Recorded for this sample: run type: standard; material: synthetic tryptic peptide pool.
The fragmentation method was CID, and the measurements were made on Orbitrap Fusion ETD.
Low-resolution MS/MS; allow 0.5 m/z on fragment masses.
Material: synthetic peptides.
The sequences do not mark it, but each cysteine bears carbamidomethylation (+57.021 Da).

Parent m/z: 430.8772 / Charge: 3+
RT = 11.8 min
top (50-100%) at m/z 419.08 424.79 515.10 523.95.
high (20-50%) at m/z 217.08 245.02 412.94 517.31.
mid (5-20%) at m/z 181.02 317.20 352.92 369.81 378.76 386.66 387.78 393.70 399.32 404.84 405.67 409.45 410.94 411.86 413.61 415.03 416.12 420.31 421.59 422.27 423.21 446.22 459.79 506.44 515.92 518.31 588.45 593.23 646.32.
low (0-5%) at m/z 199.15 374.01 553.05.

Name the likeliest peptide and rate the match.
DEQKGSEAEGLK [99%]

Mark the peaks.
mz,ion
317.20,y3
446.22,y4
517.31,y5
646.32,y6
459.79,y9^2+
523.95,y10^2+
588.45,y11^2+
245.02,b2
387.78,b7^2+
378.76,b7-H2O^2+
217.08,a2
424.79,parent-H2O^3+
518.31,y5 iso1